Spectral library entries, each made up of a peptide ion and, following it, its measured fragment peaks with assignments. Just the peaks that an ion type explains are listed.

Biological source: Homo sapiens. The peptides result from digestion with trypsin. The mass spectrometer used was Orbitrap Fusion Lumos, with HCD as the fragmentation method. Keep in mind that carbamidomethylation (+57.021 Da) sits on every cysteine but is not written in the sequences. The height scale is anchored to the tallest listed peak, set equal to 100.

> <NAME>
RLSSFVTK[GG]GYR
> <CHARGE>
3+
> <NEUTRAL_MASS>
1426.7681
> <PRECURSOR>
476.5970
Mass,norm. int. %,assignment
136.075,6,immonium Y
175.118,18,y1
201.122,6,int. LS
319.172,5,y4(2+)
338.181,6,y2
369.698,14,y5(2+)
395.203,57,y3
426.246,8,b4-H2O
444.255,31,b4
470.591,5,precursor-H2O(3+)
563.328,32,a5
573.308,7,b5-H2O
591.324,100,b5
637.341,34,y4
662.397,26,a6
690.392,35,b6
738.388,78,y5
773.428,6,b7-H2O
791.443,12,b7
837.454,12,y6
//
ID confidence: secure

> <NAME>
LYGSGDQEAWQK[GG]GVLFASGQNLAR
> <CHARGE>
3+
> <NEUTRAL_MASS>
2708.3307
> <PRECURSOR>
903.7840
Mass,norm. int. %,assignment
175.120,8,y1
249.160,46,a2
277.154,16,b2
399.234,17,int. K[GG]GV
512.320,7,int. K[GG]GVL
601.342,9,y5
658.365,37,y6
737.912,8,y13(2+)
745.396,65,y7
816.433,74,y8
850.358,8,b8
921.393,9,b9
963.501,100,y9
1076.585,98,y10
1175.642,14,y11
1217.103,18,y22(2+)
1232.676,50,y12
1235.536,15,b11
1474.806,18,y13
//
ID confidence: secure

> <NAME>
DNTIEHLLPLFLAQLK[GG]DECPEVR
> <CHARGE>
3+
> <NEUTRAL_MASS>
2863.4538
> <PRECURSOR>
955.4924
Mass,norm. int. %,assignment
175.118,25,y1
274.187,22,y2
500.284,32,y4
647.353,44,b11(2+)
660.311,28,y5
789.354,35,y6
823.393,45,b7
904.386,75,y7
936.478,100,b8
1146.536,96,y8
1259.612,59,y9
1293.688,70,b11
1387.657,33,y10
1477.807,34,b13
//
ID confidence: secure

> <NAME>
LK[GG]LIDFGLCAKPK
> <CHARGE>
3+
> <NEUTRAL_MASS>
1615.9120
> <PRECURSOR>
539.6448
Mass,norm. int. %,assignment
147.113,31,y1
244.166,47,y2
356.228,28,b2
443.297,30,y4
582.393,23,b4
603.329,100,y5
631.360,23,y11(2+)
697.422,56,b5
716.406,24,y6
752.423,23,y12(2+)
773.435,46,y7
901.514,67,b7
//
ID confidence: secure